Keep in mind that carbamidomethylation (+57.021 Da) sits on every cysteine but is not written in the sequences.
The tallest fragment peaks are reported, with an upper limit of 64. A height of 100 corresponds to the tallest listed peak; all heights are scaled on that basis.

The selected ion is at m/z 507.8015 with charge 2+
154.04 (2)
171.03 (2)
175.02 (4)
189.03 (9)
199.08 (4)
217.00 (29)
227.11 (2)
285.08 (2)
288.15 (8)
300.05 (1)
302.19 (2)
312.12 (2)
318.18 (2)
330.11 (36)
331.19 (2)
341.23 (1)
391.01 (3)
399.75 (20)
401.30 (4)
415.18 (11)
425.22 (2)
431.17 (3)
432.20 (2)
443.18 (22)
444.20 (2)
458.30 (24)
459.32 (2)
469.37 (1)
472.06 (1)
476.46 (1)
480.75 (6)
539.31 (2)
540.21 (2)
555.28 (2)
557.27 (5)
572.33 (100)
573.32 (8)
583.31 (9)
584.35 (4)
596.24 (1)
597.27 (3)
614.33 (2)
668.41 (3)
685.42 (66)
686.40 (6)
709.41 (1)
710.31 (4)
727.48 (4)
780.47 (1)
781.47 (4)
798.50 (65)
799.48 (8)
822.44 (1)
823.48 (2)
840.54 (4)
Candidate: SELINGLIR (near certain)
PTMs: none
Chemical formula: C44H79N13O14
Calculated mass: 1013.5869 Da
Error: +1.5 ppm
Intensity explained: 89%
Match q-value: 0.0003
Protein match: Protein p102 (P102, Q601M0)
Residues: 891-899
Protein's organism: Mesomycoplasma hyopneumoniae
Order taken from the database: S1-E2
Peak annotations:
175.02	y1 +R
288.15	y2 +I
401.30	y3 +L
458.30	y4 +G
572.33	y5 +N
685.42	y6 +I
798.50	y7 +L
399.75	y7(2+)
217.00	b2 +SE
330.11	b3 +L
443.18	b4 +I
557.27	b5 +N
614.33	b6 +G
727.48	b7 +L
840.54	b8 +I
555.28	y5-NH3
668.41	y6-NH3
781.47	y7-NH3
199.08	b2-H2O
312.12	b3-H2O
540.21	b5-NH3
597.27	b6-NH3
710.31	b7-NH3
189.03	a2
415.18	a4
444.20	b4 M+1
459.32	y4 M+1
573.32	y5 M+1
686.40	y6 M+1
799.48	y7 M+1

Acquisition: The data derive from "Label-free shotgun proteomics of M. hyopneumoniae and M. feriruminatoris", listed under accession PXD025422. Species listed for the study: Mesomycoplasma hyopneumoniae 232 and Mycoplasma feriruminatoris. Sample conditions: strain: 232; material: cells; medium: Hayflick medium without glucose with 0.5% sodium pyruvate; time: 48 h growth. The digest was prepared with trypsin. Data were collected with CID fragmentation on LTQ Orbitrap Velos. The fragment scans are low resolution (about ±0.5 m/z).